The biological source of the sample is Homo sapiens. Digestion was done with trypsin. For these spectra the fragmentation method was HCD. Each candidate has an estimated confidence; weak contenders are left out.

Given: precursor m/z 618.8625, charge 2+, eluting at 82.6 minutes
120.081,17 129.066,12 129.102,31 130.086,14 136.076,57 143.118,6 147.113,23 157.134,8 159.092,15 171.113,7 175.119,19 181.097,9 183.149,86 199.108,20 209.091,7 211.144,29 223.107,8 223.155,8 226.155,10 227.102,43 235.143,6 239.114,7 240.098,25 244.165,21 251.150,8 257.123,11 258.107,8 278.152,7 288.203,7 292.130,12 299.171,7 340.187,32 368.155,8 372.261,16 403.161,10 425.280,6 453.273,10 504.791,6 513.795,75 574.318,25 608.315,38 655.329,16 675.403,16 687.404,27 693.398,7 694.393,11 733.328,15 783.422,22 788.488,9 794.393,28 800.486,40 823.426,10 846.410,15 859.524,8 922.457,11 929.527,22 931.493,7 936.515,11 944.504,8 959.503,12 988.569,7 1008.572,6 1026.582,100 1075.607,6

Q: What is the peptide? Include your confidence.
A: PLPELLSDKPK
How sure: firm

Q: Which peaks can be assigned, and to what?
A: y1-H2O 129.102, y1-NH3 130.086, y1 147.113, a2 183.149, internal-PE-CO 199.108, internal-PE-H2O 209.091, b2 211.144, y2-H2O 226.155, internal-PE 227.102, y2 244.165, internal-LPE 340.187, y3 372.261, internal-LPEL 453.273, y9-H2O++ 504.791, y9++ 513.795, y5 574.318, internal-PELLSD 655.329, y6 687.404, y7 800.486, y8 929.527, y9-H2O 1008.572, y9 1026.582

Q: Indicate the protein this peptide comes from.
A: Coiled-coil domain-containing protein 117 (CCDC117, Q8IWD4), residues 213 to 223.

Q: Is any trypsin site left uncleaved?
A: It has none.

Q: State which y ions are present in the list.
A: y1, y2, y3, y5, y6, y7, y8 and y9.